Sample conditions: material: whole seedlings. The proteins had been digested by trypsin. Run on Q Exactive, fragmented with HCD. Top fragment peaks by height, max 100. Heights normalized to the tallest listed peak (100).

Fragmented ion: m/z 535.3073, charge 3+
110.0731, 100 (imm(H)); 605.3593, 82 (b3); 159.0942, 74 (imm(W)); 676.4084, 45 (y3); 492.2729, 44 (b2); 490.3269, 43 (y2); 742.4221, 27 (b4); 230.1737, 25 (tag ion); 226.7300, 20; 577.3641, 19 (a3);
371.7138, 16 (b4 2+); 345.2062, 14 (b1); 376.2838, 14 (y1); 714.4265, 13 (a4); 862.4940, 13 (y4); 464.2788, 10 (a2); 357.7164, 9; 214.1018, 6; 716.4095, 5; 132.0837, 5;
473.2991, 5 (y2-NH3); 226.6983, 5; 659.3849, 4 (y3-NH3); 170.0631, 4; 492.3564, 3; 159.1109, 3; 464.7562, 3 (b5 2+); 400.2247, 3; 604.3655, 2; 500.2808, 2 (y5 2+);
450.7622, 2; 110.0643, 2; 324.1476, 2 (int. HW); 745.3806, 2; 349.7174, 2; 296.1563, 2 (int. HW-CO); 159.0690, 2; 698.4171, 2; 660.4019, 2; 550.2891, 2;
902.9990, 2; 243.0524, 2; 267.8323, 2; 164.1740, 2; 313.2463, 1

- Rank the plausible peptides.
  [+229.1629]-DFLHWWNK[+229.1629]
Confidence in the match: 0.99

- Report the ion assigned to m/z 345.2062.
  That's b1 at m/z 345.2062, in other words the first residue (D), charge 1+.

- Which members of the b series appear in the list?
  b1, b2, b3, b4 and b5.

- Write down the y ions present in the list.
  y1, y2, y3, y4 and y5.

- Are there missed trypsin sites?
  None present.